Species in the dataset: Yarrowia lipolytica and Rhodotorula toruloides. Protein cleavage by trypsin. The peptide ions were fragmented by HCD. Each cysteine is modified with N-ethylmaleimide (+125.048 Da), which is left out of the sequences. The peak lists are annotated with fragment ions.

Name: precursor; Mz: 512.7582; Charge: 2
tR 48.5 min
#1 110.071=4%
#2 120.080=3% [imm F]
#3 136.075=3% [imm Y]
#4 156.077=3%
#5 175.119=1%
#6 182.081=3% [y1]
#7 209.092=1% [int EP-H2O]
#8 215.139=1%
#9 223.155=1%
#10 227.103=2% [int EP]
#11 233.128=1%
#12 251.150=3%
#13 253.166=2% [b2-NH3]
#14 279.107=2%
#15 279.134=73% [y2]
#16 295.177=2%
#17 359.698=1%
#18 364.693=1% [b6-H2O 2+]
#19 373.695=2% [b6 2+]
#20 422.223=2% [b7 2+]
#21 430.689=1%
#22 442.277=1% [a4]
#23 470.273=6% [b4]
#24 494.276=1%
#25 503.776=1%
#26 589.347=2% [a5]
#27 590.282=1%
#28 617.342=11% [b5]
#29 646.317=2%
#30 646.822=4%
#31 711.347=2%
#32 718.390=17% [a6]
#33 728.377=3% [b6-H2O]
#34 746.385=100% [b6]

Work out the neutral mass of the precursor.
Take the m/z, subtract 1.00728, multiply what remains by 2, and you get 1023.502 Da.

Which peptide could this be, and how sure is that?
LRAEFEPY
Certainty: probable

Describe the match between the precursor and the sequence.
That is an error of -0.7 ppm, since the calculated m/z is 512.7585.

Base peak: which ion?
The signal at m/z 746.385 corresponds to b6, namely the first 6 residues (LRAEFE), charge 1+.

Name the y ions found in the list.
y1 and y2.

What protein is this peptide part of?
Polyadenylate-binding protein (Rt10032_c11g4645, A0A511KJR3, Rhodotorula toruloides), residues 373 to 380; it is shared, with other genes numbering 3.